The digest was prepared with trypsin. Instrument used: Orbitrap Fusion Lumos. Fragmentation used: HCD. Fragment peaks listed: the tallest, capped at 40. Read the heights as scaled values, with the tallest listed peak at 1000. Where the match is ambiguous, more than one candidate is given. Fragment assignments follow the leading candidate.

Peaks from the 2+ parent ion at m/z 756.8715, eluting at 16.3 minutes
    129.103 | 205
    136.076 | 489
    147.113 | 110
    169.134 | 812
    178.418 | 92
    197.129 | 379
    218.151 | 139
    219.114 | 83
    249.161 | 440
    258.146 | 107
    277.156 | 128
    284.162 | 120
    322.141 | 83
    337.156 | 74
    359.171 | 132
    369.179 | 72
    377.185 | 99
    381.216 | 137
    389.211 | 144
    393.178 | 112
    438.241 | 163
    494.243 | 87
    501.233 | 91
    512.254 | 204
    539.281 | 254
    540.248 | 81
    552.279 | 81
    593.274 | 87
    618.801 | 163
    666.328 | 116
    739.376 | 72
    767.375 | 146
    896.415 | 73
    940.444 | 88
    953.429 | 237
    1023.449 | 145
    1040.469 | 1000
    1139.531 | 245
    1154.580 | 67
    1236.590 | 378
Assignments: 147.113: y1 +K | 389.211: y3 +NQ | 552.279: y4 +Y | 666.328: y5 +N | 767.375: y6 +T | 896.415: y7 +E | 953.429: y8 +G | 1040.469: y9 +S | 1139.531: y10 +V | 1236.590: y11 +P | 618.801: y11²⁺ | 277.156: b2 +IY | 129.103: y1-H2O | 258.146: y2-NH3 | 1023.449: y9-NH3 | 249.161: a2 | 169.134: int. PV-CO | 197.129: int. PV | 284.162: int. PVS | 136.076: imm(Y)
Best match: IYPVSGETNYNQK [0.99]
Modifications: none
Chemical formula: C67H101N17O23
Calculated monoisotopic mass: 1511.7256 Da
Intensity explained: 71%
Observed mass: 1511.728 Da
Residues the ladder does not order: I1-Y2, N11-Q12